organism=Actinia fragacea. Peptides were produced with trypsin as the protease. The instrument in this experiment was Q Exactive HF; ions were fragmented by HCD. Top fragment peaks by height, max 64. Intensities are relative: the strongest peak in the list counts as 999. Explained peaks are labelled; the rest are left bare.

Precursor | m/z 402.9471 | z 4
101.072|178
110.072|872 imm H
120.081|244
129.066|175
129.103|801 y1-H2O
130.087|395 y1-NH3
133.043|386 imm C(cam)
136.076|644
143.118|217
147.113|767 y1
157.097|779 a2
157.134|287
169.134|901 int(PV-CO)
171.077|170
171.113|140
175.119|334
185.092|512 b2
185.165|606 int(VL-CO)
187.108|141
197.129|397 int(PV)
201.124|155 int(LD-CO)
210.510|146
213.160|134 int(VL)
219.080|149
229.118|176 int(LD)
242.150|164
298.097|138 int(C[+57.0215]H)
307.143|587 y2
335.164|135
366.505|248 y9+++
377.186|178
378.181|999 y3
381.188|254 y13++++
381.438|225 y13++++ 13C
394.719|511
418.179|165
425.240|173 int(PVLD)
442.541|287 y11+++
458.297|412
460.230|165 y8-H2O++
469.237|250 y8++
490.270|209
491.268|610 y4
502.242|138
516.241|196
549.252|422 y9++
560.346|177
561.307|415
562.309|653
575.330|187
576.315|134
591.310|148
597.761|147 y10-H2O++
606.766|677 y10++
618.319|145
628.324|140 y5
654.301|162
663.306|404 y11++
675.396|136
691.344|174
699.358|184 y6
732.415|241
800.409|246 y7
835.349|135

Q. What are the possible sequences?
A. SPVLDC[+57.0215]HTAHIAC[+57.0215]K
Confidence: 99%